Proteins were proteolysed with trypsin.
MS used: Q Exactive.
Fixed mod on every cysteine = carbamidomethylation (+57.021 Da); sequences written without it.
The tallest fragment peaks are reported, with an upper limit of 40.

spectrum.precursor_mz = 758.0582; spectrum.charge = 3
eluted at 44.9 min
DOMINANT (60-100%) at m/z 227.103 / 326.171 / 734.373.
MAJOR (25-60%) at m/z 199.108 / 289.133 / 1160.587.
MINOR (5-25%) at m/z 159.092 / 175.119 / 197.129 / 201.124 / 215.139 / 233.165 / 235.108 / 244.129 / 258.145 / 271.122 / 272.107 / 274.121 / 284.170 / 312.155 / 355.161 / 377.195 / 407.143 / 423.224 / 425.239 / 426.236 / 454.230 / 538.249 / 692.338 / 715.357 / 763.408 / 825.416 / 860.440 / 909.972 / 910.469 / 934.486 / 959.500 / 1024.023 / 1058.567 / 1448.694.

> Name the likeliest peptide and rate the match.
GAPEVVASLCKPETVPVDFEK, probability 99%

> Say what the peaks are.
* 423.224 = y3
* 538.249 = y4
* 734.373 = y6
* 934.486 = y8
* 1160.587 = y10
* 1448.694 = y12
* 860.440 = y15²⁺
* 909.972 = y16²⁺
* 959.500 = y17²⁺
* 1024.023 = y18²⁺
* 355.161 = b4
* 454.230 = b5
* 258.145 = y2-H2O
* 426.236 = a5
* 312.155 = internal PVD
* 326.171 = internal PEV
* 425.239 = internal PEVV
* 910.469 = y16²⁺ iso1

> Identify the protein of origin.
Polyamine-transporting ATPase 13A3 (Atp13a3, Q5XF89), residues 649 to 669.

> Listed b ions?
b4 and b5.

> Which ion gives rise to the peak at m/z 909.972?
Peak m/z 909.972 -> y16²⁺: the last 16 residues (VASLCKPETVPVDFEK), charge 2+.

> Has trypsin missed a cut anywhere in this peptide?
It has none.